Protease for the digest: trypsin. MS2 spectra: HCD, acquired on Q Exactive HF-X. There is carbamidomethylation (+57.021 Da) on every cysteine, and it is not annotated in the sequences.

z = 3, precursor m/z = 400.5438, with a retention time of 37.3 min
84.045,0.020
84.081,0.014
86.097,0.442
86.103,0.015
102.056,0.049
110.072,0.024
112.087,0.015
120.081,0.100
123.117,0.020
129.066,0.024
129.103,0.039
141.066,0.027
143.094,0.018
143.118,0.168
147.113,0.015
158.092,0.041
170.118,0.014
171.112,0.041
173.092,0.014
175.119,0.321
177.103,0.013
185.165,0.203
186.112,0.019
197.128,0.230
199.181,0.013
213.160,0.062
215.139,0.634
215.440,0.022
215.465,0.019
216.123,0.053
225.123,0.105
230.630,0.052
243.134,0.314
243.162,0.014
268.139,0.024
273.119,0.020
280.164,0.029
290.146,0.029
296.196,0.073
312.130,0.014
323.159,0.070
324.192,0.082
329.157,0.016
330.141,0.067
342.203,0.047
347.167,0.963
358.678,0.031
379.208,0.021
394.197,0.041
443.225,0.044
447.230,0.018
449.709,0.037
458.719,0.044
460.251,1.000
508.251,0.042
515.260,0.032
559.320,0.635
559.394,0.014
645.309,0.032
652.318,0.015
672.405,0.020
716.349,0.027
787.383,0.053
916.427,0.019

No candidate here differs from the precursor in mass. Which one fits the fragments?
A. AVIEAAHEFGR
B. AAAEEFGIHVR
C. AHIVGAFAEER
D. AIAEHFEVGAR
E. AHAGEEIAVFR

The answer is A. Compare the matched b and y ions: 13 for A, 1 for B, 1 for C, 2 for D and 1 for E.

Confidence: 99%
Fragment assignments: 84.05 is imm E-H2O | 86.10 is imm L/I | 102.06 is imm E | 110.07 is imm H | 112.09 is imm R-NH3 | 120.08 is imm F | 143.12 is a2 | 158.09 is y1-NH3 | 171.11 is b2 | 175.12 is y1 | 323.16 is y5^2 | 324.19 is internal VIE-H2O | 342.20 is internal VIE | 358.68 is y6^2 | 379.21 is y3 | 394.20 is y7^2 | 449.71 is y8-H2O^2 | 458.72 is y8^2 | 508.25 is y4 | 515.26 is y9^2 | 645.31 is y5 | 716.35 is y6 | 787.38 is y7 | 916.43 is y8